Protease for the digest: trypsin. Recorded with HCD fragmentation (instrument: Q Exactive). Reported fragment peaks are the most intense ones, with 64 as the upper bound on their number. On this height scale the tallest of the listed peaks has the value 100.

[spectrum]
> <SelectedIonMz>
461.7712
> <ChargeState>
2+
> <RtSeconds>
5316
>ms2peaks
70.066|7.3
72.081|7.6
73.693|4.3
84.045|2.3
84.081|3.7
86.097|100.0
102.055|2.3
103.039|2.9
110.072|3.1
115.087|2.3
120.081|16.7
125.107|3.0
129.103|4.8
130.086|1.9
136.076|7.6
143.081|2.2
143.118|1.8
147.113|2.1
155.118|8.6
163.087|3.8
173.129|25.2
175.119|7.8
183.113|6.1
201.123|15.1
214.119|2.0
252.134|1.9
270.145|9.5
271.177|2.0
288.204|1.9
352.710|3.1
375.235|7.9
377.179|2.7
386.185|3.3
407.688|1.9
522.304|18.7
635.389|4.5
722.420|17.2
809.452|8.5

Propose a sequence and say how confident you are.
* LSSLFSLR: near certain

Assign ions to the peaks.
86.097: imm L/I
173.129: a2
522.304: y4
722.420: y6
120.081: imm F
201.123: b2
270.145: b3-H2O
809.452: y7
375.235: y3
175.119: y1
183.113: b2-H2O
635.389: y5
352.710: y6-H2O^2
271.177: y2-NH3
288.204: y2

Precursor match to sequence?
Error in ppm: -0.6 (calculated m/z 461.7715).